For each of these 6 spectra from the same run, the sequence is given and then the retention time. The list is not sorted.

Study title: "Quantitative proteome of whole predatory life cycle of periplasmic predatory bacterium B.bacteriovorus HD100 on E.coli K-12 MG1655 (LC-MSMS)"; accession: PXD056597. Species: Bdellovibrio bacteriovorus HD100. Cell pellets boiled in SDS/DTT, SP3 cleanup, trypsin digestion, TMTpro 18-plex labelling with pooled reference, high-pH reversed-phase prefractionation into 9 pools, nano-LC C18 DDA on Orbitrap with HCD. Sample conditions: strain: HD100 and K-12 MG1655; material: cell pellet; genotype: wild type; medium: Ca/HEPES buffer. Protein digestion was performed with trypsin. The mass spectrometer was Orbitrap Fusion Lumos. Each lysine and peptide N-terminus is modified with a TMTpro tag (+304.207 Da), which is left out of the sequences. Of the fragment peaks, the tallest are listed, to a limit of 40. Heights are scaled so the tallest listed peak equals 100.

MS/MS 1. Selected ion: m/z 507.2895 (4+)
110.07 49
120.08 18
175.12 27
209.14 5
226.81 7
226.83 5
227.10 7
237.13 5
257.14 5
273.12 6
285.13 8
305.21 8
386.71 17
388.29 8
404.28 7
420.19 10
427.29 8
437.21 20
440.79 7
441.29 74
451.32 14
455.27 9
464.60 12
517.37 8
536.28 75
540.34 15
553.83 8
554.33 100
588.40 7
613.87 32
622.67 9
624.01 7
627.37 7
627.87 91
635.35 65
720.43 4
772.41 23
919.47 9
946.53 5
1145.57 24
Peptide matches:
1. SGKPEFHVVFDR: very high
Peak labels: y1 +R 175.12; y3 +FD 437.21; y4 +V 536.28; y5 +V 635.35; y6 +H 772.41; y6²⁺ 386.71; y7 +F 919.47; y9 +PE 1145.57; b3²⁺ +SGK 441.29; b5²⁺ +PE 554.33; b6²⁺ +F 627.87; b7³⁺ +H 464.60; y2-NH3 273.12; y3-NH3 420.19; HV-CO internal 209.14; PE internal 227.10; HV internal 237.13; FH-CO internal 257.14; FH internal 285.13; imm H 110.07; imm F 120.08; tag ion 305.21
Eluted at 60.2 min

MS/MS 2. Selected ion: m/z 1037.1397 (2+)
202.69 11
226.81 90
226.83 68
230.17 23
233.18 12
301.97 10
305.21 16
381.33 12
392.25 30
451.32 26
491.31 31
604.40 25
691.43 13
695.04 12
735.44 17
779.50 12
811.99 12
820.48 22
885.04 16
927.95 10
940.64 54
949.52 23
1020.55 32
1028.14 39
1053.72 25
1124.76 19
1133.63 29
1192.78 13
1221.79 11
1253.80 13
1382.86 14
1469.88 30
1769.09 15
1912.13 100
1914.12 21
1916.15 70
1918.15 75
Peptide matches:
1. SVLSEEALGKK: very high
Peak labels: y1 +K 451.32; y3 +GK 940.64; y4 +L 1053.72; y5 +A 1124.76; y6 +E 1253.80; y7 +E 1382.86; y8 +S 1469.88; y8²⁺ 735.44; b1 +S 392.25; b2 +V 491.31; b3 +L 604.40; b4 +S 691.43; b5 +E 820.48; b6 +E 949.52; b7 +A 1020.55; b8 +L 1133.63; b10²⁺ +GK 811.99; precursor-H2O²⁺ 1028.14; tag ion 305.21
Eluted at 62.2 min

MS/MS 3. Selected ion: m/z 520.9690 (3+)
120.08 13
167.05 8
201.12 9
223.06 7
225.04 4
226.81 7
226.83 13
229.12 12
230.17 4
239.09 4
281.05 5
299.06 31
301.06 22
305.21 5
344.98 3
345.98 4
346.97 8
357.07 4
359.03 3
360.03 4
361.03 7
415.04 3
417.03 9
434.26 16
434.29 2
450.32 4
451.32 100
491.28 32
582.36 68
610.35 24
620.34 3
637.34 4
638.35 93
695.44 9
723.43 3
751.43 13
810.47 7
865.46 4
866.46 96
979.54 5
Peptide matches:
1. EGFLDLMK: very high
Peak labels: y1 +K 451.32; y2 +M 582.36; y3 +L 695.44; y4 +D 810.47; b1 +E 434.26; b2 +G 491.28; b3 +F 638.35; b4 +L 751.43; b5 +D 866.46; b6 +L 979.54; y1-NH3 434.29; b3-H2O 620.34; a3 610.35; a4 723.43; LD-CO internal 201.12; LD internal 229.12; imm F 120.08; tag ion 305.21
Eluted at 85.2 min

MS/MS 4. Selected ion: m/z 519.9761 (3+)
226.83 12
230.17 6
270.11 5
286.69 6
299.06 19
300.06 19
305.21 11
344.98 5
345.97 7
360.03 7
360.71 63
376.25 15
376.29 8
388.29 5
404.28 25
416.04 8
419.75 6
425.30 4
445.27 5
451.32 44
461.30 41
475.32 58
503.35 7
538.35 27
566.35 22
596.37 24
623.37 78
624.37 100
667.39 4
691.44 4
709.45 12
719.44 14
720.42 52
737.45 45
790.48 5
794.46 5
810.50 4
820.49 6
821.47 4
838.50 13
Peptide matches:
1. VGYLTPGDK: very high
Peak labels: y1 +K 451.32; y2 +D 566.35; y3 +G 623.37; y4 +P 720.42; y4²⁺ 360.71; y5 +T 821.47; b1 +V 404.28; b2 +G 461.30; b3 +Y 624.37; b4 +L 737.45; b5 +T 838.50; b4-H2O 719.44; b5-H2O 820.49; a1 376.29; a3 596.37; a4 709.45; a5 810.50; PGD internal 270.11; tag ion 305.21
Eluted at 61.3 min

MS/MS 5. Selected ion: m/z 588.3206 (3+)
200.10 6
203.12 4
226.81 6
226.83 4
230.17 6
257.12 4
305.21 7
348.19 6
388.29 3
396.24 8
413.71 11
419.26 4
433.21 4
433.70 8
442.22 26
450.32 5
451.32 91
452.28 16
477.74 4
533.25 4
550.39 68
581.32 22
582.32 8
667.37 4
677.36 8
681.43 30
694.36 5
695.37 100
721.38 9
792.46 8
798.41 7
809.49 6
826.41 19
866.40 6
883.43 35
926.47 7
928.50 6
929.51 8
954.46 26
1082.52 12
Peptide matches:
1. FENMGAQMVK: very high
Peak labels: y1 +K 451.32; y2 +V 550.39; y3 +M 681.43; y4 +Q 809.49; b1 +F 452.28; b2 +E 581.32; b3 +N 695.37; b4 +M 826.41; b5 +G 883.43; b6 +A 954.46; b7 +Q 1082.52; y4-NH3 792.46; b3-H2O 677.36; b5-NH3 866.40; a3 667.37; a4 798.41; a6 926.47; precursor-H2O³⁺ 582.32; AQ internal 200.10; GAQ internal 257.12; tag ion 305.21
Eluted at 68.6 min

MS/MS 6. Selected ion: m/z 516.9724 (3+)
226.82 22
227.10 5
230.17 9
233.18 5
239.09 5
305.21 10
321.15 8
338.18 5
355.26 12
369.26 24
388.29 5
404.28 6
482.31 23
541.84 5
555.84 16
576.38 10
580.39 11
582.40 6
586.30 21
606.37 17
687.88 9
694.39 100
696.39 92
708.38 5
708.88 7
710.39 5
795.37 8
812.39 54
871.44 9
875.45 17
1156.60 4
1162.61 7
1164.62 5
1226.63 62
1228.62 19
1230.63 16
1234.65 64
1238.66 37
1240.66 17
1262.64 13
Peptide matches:
1. KPEFTYR: high
Peak labels: y2 +YR 338.18; y4 +FT 586.30; y6 +PE 812.39; b1²⁺ +K 369.26; b3²⁺ +PE 482.31; b4²⁺ +F 555.84; b5²⁺ +T 606.37; y2-NH3 321.15; y6-NH3 795.37; tag ion 305.21
Eluted at 50.8 min